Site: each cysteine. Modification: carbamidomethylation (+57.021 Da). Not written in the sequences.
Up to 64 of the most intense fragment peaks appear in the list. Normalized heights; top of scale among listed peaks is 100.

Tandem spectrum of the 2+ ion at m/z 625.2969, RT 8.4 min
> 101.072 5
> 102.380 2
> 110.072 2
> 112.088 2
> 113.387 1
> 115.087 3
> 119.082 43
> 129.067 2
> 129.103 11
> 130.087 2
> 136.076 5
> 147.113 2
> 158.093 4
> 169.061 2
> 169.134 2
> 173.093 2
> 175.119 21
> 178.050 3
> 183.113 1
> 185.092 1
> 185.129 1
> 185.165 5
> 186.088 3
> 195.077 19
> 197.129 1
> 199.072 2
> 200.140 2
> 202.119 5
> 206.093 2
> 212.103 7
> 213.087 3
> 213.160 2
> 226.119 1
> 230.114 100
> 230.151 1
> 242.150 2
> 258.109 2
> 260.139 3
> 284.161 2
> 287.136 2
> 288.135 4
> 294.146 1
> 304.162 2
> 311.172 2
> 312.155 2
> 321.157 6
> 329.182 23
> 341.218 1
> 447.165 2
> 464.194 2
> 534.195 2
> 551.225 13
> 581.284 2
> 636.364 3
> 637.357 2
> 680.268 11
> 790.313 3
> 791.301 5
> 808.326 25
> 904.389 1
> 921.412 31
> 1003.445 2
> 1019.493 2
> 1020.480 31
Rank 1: TQVIQESCER 0.99
PTMs: only the fixed ones
Calculated monoisotopic mass: 1248.5769 Da
Mass error: +1.9 ppm
Cleavages seen: 8 of 9
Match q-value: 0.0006
Peak labels:
> 101.072 5 [imm Q]
> 102.380 2 [?]
> 110.072 2 [?]
> 112.088 2 [imm R-NH3]
> 113.387 1 [?]
> 115.087 3 [?]
> 119.082 43 [?]
> 129.067 2 [?]
> 129.103 11 [?]
> 130.087 2 [?]
> 136.076 5 [?]
> 147.113 2 [?]
> 158.093 4 [y(1)-NH3]
> 169.061 2 [?]
> 169.134 2 [?]
> 173.093 2 [?]
> 175.119 21 [y(1)]
> 178.050 3 [?]
> 183.113 1 [?]
> 185.092 1 [?]
> 185.129 1 [?]
> 185.165 5 [int. VI-CO]
> 186.088 3 [?]
> 195.077 19 [?]
> 197.129 1 [?]
> 199.072 2 [?]
> 200.140 2 [?]
> 202.119 5 [a(2)]
> 206.093 2 [?]
> 212.103 7 [b(2)-H2O]
> 213.087 3 [b(2)-NH3]
> 213.160 2 [int. VI]
> 226.119 1 [?]
> 230.114 100 [b(2)]
> 230.151 1 [?]
> 242.150 2 [int. IQ]
> 258.109 2 [int. QE]
> 260.139 3 [?]
> 284.161 2 [?]
> 287.136 2 [y(2)-NH3]
> 288.135 4 [?]
> 294.146 1 [?]
> 304.162 2 [y(2)]
> 311.172 2 [b(3)-H2O]
> 312.155 2 [b(3)-NH3]
> 321.157 6 [?]
> 329.182 23 [b(3)]
> 341.218 1 [int. QVI]
> 447.165 2 [y(3)-NH3]
> 464.194 2 [y(3)]
> 534.195 2 [y(4)-NH3]
> 551.225 13 [y(4)]
> 581.284 2 [?]
> 636.364 3 [?]
> 637.357 2 [?]
> 680.268 11 [y(5)]
> 790.313 3 [y(6)-H2O]
> 791.301 5 [y(6)-NH3]
> 808.326 25 [y(6)]
> 904.389 1 [y(7)-NH3]
> 921.412 31 [y(7)]
> 1003.445 2 [y(8)-NH3]
> 1019.493 2 [?]
> 1020.480 31 [y(8)]

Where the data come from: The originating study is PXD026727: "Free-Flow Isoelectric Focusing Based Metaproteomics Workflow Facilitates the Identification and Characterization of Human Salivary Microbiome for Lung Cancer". A metaproteomics workflow combining differential centrifugation, filtration and free-flow isoelectric focusing (FFIEF) was developed to reduce host interference and enrich low-abundant bacteria in saliva. Pooled saliva microbiome samples from healthy subjects and lung cancer patients were fractionated into 8 FFIEF fractions and compared to characterise lung cancer-associated bacteria and functions. Saliva pellets cleaned by differential centrifugation and 5 µm filtration, FFIEF fractionated into 8 pooled fractions, SDS/urea lysis, FASP trypsin digestion; EASY-nLC 1000 with Q Exactive Plus, 120 min gradient, positive mode, top-20 DDA. Proteins were digested with trypsin. These are HCD spectra acquired on Q Exactive Plus.